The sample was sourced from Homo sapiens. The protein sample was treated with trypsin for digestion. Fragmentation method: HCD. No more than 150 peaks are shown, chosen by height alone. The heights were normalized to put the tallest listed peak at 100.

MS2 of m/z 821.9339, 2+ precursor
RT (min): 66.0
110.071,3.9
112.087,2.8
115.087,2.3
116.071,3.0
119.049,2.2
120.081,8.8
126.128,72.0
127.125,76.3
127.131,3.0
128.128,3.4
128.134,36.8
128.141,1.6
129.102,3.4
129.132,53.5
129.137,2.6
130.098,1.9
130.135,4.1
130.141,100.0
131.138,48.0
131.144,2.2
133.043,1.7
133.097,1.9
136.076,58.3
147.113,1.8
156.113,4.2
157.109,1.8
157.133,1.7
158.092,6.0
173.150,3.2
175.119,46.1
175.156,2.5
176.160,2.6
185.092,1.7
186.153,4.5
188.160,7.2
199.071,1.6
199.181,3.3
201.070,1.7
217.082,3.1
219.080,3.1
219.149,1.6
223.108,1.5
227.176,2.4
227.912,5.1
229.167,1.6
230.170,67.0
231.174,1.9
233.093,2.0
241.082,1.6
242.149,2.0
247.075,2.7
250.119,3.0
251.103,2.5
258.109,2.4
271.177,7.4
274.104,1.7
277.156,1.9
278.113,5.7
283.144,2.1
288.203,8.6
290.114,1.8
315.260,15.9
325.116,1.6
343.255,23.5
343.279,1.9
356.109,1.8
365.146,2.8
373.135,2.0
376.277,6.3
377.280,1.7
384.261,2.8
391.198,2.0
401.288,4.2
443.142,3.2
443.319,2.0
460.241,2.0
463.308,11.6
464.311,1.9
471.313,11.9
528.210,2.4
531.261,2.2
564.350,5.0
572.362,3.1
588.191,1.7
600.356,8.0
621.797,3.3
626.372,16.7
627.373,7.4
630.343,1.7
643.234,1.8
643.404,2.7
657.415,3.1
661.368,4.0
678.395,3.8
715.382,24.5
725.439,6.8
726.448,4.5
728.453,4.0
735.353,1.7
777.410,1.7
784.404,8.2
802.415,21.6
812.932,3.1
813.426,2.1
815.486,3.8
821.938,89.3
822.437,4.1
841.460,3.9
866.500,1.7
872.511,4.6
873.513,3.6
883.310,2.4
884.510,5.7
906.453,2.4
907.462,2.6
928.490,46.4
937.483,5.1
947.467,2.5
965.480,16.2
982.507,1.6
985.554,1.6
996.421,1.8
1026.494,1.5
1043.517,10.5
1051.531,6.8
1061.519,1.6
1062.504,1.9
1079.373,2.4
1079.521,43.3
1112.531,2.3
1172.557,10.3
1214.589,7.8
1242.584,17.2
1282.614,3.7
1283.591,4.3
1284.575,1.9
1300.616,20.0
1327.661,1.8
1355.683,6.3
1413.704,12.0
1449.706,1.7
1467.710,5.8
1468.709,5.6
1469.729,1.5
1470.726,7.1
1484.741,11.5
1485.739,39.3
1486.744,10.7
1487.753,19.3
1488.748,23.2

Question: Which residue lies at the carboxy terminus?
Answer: R, arginine.

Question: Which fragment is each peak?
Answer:
* 112.087 = immonium R-NH3
* 126.128 = reporter
* 127.125 = reporter
* 127.131 = reporter
* 128.128 = reporter
* 128.134 = reporter
* 128.141 = reporter
* 129.132 = reporter
* 129.137 = reporter
* 130.135 = reporter
* 130.141 = reporter
* 131.138 = reporter
* 131.144 = reporter
* 136.076 = immonium Y
* 157.109 = y1-H2O
* 158.092 = y1-NH3
* 175.119 = y1
* 199.181 = internal LI-CO
* 223.108 = internal SY-CO
* 227.176 = internal LI
* 230.170 = intact tag
* 231.174 = intact tag M+1
* 233.093 = internal SY-H2O
* 250.119 = internal YN-CO
* 251.103 = internal SY
* 258.109 = internal QE
* 271.177 = y2-NH3
* 277.156 = internal YL
* 278.113 = internal YN
* 288.203 = y2
* 315.260 = a1
* 343.255 = b1
* 365.146 = internal SYN
* 373.135 = internal QED
* 384.261 = y3-NH3
* 391.198 = internal NYL
* 401.288 = y3
* 443.319 = a2
* 471.313 = b2
* 528.210 = internal SYNY
* 564.350 = y4
* 572.362 = a3
* 600.356 = b3
* 661.368 = y5-NH3
* 678.395 = y5
* 715.382 = b4
* 784.404 = b5-H2O
* 802.415 = b5
* 812.932 = prec-H2O++
* 821.938 = prec++
* 822.437 = prec++ M+1
* 841.460 = y6
* 928.490 = y7
* 937.483 = a6
* 947.467 = b6-H2O
* 965.480 = b6
* 1026.494 = y8-NH3
* 1043.517 = y8
* 1051.531 = a7
* 1061.519 = b7-H2O
* 1062.504 = b7-NH3
* 1079.521 = b7
* 1172.557 = y9
* 1214.589 = a8
* 1242.584 = b8
* 1282.614 = y10-H2O
* 1283.591 = y10-NH3
* 1300.616 = y10

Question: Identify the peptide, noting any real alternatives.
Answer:
1. (tmt)-LQEDSYNYLIR | 0.99

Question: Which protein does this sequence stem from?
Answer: TAF5-like RNA polymerase II p300/CBP-associated factor-associated factor 65 kDa subunit 5L (TAF5L, O75529), residues 167 to 177.

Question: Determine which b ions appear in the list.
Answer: b1, b2, b3, b4, b5, b6, b7 and b8.